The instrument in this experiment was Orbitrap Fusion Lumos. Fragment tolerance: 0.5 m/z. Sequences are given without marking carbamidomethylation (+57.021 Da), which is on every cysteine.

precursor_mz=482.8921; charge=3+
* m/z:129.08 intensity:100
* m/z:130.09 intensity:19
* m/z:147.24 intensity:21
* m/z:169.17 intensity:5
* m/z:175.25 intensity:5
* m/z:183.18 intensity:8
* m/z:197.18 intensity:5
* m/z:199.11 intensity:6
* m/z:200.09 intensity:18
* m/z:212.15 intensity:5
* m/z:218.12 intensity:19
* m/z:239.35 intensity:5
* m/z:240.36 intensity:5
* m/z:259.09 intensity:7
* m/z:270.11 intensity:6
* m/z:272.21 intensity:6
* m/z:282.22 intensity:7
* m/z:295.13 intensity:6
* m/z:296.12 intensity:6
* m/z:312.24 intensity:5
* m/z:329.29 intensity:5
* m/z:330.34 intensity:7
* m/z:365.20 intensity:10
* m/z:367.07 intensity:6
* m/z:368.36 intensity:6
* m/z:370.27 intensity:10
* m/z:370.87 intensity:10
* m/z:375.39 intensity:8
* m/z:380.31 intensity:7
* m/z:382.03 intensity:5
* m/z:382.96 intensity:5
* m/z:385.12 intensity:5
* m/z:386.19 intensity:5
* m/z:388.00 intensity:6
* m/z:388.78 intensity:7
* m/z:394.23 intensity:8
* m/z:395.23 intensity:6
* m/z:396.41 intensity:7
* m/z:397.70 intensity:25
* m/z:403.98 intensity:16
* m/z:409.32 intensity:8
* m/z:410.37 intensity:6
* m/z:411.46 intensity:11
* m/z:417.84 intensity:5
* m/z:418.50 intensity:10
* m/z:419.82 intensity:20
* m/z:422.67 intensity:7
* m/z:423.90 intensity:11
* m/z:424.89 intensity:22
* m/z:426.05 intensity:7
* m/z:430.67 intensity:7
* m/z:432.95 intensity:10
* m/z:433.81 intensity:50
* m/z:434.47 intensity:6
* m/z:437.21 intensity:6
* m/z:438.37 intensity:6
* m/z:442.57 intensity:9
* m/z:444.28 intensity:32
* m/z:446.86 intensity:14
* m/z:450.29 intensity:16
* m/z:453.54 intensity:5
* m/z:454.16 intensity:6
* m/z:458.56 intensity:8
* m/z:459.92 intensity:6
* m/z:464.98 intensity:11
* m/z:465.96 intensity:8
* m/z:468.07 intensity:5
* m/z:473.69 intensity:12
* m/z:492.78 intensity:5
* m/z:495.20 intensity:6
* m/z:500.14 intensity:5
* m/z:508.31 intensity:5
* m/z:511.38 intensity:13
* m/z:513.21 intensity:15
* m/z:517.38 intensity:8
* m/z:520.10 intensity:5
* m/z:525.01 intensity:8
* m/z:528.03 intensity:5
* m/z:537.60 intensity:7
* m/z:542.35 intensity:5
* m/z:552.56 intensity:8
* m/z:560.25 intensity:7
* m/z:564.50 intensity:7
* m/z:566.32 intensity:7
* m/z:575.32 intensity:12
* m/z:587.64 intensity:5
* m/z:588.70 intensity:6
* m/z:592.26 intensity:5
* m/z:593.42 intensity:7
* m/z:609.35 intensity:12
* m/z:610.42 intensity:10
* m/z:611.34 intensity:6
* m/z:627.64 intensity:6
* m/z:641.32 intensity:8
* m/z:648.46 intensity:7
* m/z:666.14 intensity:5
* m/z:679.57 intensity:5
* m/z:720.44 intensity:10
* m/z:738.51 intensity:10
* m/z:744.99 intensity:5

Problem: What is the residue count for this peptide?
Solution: It has 12 residues.

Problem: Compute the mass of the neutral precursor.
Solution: 1445.654 Da; that is (m/z − 1.00728) times 3.

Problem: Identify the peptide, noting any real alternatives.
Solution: AKT(+79.97)LDVKS(+79.97)PEAK [confident, 99%]

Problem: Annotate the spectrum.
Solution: 147.24 -> y1, 218.12 -> y2, 444.28 -> y4, 419.82 -> y7²⁺, 609.35 -> b5, 129.08 -> y1-H2O, 513.21 -> y5-H3PO4, 575.32 -> y10-H3PO4²⁺, 183.18 -> b2-NH3, 511.38 -> b5-H3PO4, 738.51 -> b7-H3PO4, 566.32 -> b10-H3PO4²⁺, 200.09 -> b2 or y2-H2O, 450.29 -> precursor-H3PO4³⁺

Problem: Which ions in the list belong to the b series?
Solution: b5.